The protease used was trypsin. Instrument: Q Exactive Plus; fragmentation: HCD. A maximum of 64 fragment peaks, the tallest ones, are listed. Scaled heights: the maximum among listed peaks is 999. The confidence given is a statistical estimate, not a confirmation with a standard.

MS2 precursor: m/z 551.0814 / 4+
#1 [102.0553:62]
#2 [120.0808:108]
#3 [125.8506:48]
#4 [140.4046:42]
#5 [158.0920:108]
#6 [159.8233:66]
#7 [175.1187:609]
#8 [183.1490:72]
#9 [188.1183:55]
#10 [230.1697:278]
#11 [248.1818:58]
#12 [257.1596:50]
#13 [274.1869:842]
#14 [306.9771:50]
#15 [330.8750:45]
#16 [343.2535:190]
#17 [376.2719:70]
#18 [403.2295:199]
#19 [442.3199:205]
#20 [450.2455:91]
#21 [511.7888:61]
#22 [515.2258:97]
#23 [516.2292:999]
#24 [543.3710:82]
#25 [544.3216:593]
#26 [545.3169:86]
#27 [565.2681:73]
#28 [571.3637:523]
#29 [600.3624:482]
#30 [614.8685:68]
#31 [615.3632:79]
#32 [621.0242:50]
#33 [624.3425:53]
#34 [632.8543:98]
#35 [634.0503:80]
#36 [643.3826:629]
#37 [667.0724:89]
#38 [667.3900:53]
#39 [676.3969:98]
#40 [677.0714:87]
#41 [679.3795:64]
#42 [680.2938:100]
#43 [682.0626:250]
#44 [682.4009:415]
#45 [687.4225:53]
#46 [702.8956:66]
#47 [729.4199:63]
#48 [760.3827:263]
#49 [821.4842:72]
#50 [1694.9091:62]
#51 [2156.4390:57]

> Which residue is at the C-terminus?
Arginine, symbol R.

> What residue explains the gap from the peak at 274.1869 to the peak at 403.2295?
The gap comes to 129.0426. The residue that fits is glutamate (E), residue mass 129.0426.

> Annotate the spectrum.
mz,ion
274.1869,y2+
643.3826,b12+++
175.1187,y1+
544.3216,y11+++
571.3637,b3+
600.3624,b11+++
230.1697,cleaved tag
442.3199,b2+
403.2295,y3+
343.2535,b1+
120.0808,imm(F)
158.0920,y1-NH3+
676.3969,b13+++
632.8543,y8++
543.3710,a3+
102.0553,imm(E)
511.7888,y6++
624.3425,y8-NH3++
257.1596,y2-NH3+

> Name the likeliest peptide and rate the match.
(tmt)-LVEPLRELFK(tmt)DEVR
Estimated confidence: 0.99

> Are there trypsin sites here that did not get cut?
2 altogether: after R6 and K10.

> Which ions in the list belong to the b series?
b1, b2, b3, b11, b12 and b13.